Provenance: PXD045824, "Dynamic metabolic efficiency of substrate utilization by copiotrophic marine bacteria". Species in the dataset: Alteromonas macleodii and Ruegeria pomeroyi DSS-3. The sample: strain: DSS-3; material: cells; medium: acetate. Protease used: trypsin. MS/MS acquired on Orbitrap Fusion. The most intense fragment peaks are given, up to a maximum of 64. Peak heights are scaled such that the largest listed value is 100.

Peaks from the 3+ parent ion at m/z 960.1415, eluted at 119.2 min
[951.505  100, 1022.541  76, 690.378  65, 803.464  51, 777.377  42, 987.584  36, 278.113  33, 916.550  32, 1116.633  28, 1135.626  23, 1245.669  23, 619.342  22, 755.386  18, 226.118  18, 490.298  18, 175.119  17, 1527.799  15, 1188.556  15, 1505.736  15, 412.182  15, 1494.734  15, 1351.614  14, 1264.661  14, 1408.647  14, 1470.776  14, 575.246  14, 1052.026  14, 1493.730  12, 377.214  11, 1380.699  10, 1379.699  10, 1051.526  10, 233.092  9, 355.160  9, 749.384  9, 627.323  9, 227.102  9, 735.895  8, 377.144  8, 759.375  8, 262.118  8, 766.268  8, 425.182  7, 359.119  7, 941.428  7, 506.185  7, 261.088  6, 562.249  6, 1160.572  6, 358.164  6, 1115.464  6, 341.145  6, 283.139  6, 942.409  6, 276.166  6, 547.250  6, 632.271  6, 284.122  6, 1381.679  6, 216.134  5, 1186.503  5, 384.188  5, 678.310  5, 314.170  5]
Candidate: SKFGEEVPEGGAYGPQEEALIAELTTR (confidence 99%)
Mods: none; Calculated monoisotopic mass: 2877.4032 Da; From protein: Methionine--tRNA ligase (metG, Q5LTL1); Organism: Ruegeria pomeroyi
Annotation: 690.378: y6 | 803.464: y7 | 777.377: b7 | 987.584: y9 | 916.550: y8 | 1116.633: y10 | 1245.669: y11 | 619.342: y5 | 226.118: PQ internal | 490.298: y4 | 175.119: y1 | 1527.799: y14 | 1188.556: b12 | 412.182: GPQE internal | 1351.614: b13 | 1408.647: b14 | 1470.776: y13 | 575.246: PEGGAY internal | 1052.026: y20++ isotope | 377.214: y3 | 1051.526: y20++ | 355.160: PQE internal | 749.384: a7 | 227.102: PE internal | 735.895: y13++ | 759.375: b7-H2O | 358.164: EEV internal | 341.145: PEGG internal | 283.139: GPQ internal | 276.166: y2 | 284.122: PEG internal | 216.134: b2 | 678.310: b6 | 314.170: EAL internal
Likely also present: YNFNDEIAPVGASFFAR/2 at m/z 959.46, with 278.113: b2 | 425.182: b3 | 627.323: y5 | 755.386: y7 | 951.505: y9 | 1022.541: y10 | 1135.626: y11 | 1264.661: y12 | 1379.699: y13 | 1493.730: y14